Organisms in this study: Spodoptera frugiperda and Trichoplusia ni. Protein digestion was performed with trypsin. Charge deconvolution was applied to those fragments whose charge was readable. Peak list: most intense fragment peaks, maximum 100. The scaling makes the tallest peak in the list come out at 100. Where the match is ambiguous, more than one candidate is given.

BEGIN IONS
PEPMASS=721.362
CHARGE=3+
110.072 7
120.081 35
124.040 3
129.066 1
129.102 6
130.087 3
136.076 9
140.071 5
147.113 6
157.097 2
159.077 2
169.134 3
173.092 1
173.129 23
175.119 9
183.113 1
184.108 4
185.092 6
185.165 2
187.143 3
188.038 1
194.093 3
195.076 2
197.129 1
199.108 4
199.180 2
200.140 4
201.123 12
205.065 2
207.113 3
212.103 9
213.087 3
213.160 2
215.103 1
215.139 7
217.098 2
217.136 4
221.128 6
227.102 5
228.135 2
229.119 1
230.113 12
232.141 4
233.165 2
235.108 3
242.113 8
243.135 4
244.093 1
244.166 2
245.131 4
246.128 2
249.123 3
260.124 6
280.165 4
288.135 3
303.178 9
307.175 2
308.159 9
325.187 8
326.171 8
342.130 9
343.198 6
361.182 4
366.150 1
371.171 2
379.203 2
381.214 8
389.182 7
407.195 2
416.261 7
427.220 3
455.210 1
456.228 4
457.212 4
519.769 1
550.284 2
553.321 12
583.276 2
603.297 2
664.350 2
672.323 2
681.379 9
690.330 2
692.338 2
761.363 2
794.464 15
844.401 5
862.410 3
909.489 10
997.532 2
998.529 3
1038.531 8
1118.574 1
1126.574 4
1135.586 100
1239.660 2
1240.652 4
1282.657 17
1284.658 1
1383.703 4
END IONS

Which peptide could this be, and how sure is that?
QTLMFSATFPEDIQHLAGR (near certain)

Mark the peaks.
y(1) at 175.119 | y(2) at 232.141 | y(3) at 303.178 | y(4) at 416.261 | y(5) at 553.321 | y(6) at 681.379 | y(7) at 794.464 | y(8) at 909.489 | y(9) at 1038.531 | y(9)^2 at 519.769 | y(10) at 1135.586 | y(11) at 1282.657 | y(12) at 1383.703 | b(2) at 230.113 | b(3) at 343.198 | y(6)-NH3 at 664.350 | b(2)-H2O at 212.103 | b(2)-NH3 at 213.087 | b(3)-H2O at 325.187 | b(3)-NH3 at 326.171 | b(4)-H2O at 456.228 | b(4)-NH3 at 457.212 | b(5)-H2O at 603.297 | b(6)-H2O at 690.330 | b(7)-H2O at 761.363 | b(8)-H2O at 862.410 | AG internal at 129.066 | SA internal at 159.077 | AT internal at 173.092 | TL-CO internal at 187.143 | TL-H2O internal at 197.129 | PE-CO internal at 199.108 | DI-CO internal at 201.123 | FS-CO internal at 207.113 | TL internal at 215.139 | FS-H2O internal at 217.098 | LM-CO internal at 217.136 | TF-CO internal at 221.128 | PE internal at 227.102 | DI internal at 229.119 | FS internal at 235.108 | SAT-H2O internal at 242.113 | LM internal at 245.131 | TF internal at 249.123 | SAT internal at 260.124 | PED internal at 342.130 | MFS internal at 366.150 | FSAT internal at 407.195 | PEDI internal at 455.210 | PEDIQ internal at 583.276 | H immonium at 110.072 | F immonium at 120.081

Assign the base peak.
The peak at m/z 1135.586 belongs to y(10), i.e. the last 10 residues (PEDIQHLAGR), charge 1+.

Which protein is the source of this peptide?
RNA helicase (LOC118265968, A0A9R0DPA6, Spodoptera frugiperda), residues 368 to 386; it is shared, with other genes numbering 2.

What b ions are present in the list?
b2 and b3.